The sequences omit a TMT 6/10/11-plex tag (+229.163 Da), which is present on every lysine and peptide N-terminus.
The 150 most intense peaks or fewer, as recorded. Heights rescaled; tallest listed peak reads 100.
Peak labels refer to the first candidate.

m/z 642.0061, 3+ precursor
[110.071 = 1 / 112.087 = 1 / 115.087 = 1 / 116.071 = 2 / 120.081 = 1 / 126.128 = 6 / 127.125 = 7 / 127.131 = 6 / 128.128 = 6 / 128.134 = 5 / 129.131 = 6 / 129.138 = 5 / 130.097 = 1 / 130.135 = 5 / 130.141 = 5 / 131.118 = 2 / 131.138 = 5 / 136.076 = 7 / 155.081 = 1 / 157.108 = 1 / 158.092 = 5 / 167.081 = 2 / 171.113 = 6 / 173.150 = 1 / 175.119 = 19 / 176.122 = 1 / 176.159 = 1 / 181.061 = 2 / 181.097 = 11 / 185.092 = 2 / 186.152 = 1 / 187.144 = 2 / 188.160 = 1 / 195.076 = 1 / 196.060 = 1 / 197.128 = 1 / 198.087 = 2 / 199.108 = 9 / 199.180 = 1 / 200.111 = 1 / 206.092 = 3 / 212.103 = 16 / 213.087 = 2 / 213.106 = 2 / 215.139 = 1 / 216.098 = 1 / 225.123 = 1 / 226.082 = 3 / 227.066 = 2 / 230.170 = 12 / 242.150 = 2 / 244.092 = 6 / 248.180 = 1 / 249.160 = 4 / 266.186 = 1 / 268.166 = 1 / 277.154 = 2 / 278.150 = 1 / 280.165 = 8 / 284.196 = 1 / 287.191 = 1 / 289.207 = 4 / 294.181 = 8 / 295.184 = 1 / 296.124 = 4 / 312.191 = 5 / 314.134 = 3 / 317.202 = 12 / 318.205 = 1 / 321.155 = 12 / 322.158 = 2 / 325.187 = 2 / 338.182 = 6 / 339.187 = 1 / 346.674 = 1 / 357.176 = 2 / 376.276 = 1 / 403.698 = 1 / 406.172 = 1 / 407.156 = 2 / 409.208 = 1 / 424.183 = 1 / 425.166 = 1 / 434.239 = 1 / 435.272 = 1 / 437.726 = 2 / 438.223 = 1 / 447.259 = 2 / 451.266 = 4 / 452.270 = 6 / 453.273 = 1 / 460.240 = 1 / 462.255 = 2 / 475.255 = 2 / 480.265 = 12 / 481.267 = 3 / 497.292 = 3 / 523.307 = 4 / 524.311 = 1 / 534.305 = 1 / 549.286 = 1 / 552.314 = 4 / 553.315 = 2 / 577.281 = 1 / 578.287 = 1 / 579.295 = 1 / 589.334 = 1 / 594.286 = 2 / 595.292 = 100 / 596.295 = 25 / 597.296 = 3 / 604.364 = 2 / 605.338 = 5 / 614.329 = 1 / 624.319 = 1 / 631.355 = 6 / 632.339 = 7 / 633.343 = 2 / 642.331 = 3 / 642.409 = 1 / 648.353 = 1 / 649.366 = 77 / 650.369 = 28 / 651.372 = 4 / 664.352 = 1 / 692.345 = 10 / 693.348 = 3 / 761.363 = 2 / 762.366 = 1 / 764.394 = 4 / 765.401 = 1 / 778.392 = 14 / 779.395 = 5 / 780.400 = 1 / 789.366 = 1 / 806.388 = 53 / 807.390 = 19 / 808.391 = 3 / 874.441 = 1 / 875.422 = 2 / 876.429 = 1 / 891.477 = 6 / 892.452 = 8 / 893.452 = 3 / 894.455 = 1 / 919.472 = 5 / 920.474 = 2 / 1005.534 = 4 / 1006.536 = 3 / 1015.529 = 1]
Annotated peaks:
mz,ion
175.12,y_1 +R
338.18,y_2 +Y
451.27,y_3 +I
552.31,y_4 +T
649.37,y_5 +P
325.19,y_5²⁺
764.39,y_6 +D
892.45,y_7 +Q
1005.53,y_8 +I
317.20,b_1 +S
480.27,b_2 +Y
595.29,b_3 +D
692.35,b_4 +P
806.39,b_5 +N
919.47,b_6 +I
157.11,y_1-H2O
158.09,y_1-NH3
321.16,y_2-NH3
434.24,y_3-NH3
534.31,y_4-H2O
631.36,y_5-H2O
632.34,y_5-NH3
874.44,y_7-H2O
875.42,y_7-NH3
437.73,y_7-H2O²⁺
462.26,b_2-H2O
577.28,b_3-H2O
789.37,b_5-NH3
1015.53,b_7-NH3
289.21,a_1
452.27,a_2
664.35,a_4
778.39,a_5
891.48,a_6
171.11,int. PT-CO
181.10,int. PT-H2O
185.09,int. DP-CO
187.14,int. TI-CO
197.13,int. TI-H2O
199.11,int. PT
212.10,int. PN
213.09,int. DP
215.14,int. TI
216.10,int. QD-CO
242.15,int. IQ
244.09,int. QD
249.16,int. IY-CO
277.15,int. IY
294.18,int. PTI-H2O
296.12,int. DPT-H2O
312.19,int. PTI
314.13,int. DPT
357.18,int. IQD
475.26,int. PTIY
112.09,imm(R-NH3)
136.08,imm(Y)
230.17,intact tag
126.13,reporter
127.13,reporter
127.13,reporter
128.13,reporter
128.13,reporter
129.13,reporter
129.14,reporter
130.14,reporter
130.14,reporter
131.14,reporter
176.12,y_1+i
200.11,int. PT+i
213.11,int. PN+i
295.18,int. PTI-H2O+i
318.21,b_1+i
322.16,y_2-NH3+i
339.19,y_2+i
453.27,a_2+i
481.27,b_2+i
553.32,y_4+i
578.29,b_3-H2O+i
596.30,b_3+i
597.30,b_3+2i
633.34,y_5-NH3+i
650.37,y_5+i
651.37,y_5+2i
693.35,b_4+i
765.40,y_6+i
779.40,a_5+i
780.40,a_5+2i
807.39,b_5+i
808.39,b_5+2i
876.43,y_7-NH3+i
893.45,y_7+i
894.46,y_7+2i
920.47,b_6+i
1006.54,y_8+i
Peptide call: SYDPNIIQDPTIYR
Confidence in the match: 99%
Could also be: n/a
Mods: only the fixed ones
Elemental formula: C84[13C]4H135N20[15N]O27
Explained intensity: 88%
Bonds covered: 13 of 13
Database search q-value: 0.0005
Protein: Cyanate hydratase (CYN, A0A9D4W7E6)
Residues: 77-90
Observed mass: 1922.996 Da

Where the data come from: organism=Lathyrus oleraceus subsp. oleraceus. The peptides result from digestion with trypsin. Spectra were recorded on Q Exactive using HCD fragmentation.